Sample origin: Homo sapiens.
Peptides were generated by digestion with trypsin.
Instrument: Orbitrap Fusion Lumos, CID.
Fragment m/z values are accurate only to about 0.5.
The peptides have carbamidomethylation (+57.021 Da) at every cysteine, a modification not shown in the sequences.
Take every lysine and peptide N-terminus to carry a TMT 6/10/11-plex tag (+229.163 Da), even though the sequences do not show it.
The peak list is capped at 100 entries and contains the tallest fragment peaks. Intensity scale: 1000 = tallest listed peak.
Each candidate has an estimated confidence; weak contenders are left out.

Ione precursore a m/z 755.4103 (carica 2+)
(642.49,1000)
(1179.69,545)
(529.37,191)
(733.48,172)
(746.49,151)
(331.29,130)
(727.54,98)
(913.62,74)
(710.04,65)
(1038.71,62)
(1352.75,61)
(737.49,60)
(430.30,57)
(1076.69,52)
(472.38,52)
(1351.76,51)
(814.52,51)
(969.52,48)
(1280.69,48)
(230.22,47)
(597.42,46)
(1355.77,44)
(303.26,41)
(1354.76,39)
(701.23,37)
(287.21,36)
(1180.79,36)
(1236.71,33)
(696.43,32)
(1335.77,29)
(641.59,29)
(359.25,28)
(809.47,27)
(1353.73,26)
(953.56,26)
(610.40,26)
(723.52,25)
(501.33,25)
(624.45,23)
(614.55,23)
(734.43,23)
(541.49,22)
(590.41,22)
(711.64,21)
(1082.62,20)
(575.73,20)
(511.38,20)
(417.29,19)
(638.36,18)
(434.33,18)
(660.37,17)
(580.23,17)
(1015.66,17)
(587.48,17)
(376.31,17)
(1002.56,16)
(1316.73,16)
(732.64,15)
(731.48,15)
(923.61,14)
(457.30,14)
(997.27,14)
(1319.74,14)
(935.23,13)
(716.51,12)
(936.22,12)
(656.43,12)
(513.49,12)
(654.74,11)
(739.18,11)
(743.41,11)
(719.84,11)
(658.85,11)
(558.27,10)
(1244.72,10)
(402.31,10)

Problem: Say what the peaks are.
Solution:
  303.26 a1+
  331.29 b1+
  434.33 y3+
  541.49 b3+
  590.41 y9++
  597.42 y4+
  696.43 y5+
  746.49 prec-H2O++
  809.47 y6+
  814.52 b5+
  913.62 b6+
  969.52 y7+
  1076.69 b7+
  1082.62 y8+
  1179.69 y9+
  1180.79 y9+ 13C
  1236.71 b8+
  1335.77 b9+

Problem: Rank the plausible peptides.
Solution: TPLCLVYCVR
Assignment confidence: near certain